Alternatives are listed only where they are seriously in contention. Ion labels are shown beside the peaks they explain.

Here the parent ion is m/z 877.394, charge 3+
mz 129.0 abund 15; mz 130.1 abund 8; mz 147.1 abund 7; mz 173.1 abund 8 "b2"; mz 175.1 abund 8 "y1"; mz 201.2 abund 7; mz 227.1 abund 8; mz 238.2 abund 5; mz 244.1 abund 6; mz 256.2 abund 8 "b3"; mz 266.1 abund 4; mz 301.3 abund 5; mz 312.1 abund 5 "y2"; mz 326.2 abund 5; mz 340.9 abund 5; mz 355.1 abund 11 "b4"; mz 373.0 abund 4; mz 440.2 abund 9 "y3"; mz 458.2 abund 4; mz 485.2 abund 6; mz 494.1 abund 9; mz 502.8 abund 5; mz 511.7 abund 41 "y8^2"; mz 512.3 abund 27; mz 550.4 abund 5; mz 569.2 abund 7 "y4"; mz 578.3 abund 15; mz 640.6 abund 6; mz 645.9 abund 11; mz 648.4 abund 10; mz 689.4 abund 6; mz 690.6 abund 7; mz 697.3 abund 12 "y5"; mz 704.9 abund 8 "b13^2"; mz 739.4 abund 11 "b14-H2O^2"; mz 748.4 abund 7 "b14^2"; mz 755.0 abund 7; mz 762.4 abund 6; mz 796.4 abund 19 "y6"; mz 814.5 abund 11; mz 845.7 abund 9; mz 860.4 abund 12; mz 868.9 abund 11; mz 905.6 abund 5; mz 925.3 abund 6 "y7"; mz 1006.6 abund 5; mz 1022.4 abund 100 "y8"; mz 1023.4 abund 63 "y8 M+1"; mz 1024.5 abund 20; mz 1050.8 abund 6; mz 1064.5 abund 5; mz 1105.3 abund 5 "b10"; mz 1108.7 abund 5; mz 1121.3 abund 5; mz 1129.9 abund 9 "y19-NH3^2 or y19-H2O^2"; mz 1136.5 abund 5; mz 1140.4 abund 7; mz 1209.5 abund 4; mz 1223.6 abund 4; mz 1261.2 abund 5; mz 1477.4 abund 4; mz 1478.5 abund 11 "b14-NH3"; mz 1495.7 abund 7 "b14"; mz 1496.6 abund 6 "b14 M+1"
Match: ATT[-18.0106]VM[+15.9949]NECKEAECSLPEVQEQHR, tentative, 55%; or ATTVM[+15.9949]NECKE[-18.0106]AECSLPEVQEQHR, speculative, 10%; or ATTVM[+15.9949]NE[-18.0106]CKEAECSLPEVQEQHR, speculative, 10%; or AT[-18.0106]TVM[+15.9949]NECKEAECSLPEVQEQHR, speculative, 5%
Observed mass: 2629.160 Da

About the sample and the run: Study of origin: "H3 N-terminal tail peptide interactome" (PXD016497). Derived from Xenopus laevis. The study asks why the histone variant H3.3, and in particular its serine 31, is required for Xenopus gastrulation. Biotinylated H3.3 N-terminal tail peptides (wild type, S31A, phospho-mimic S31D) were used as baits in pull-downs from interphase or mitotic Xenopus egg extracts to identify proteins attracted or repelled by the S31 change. The sample: material: egg extract; extract: biotinylated H3.3 N-terminal tail peptide pull-down, streptavidin beads. Digestion protease: trypsin. The measurements used Orbitrap Fusion as the mass spectrometer and HCD for fragmentation. Fragment masses are of low resolution, good to about 0.5 m/z.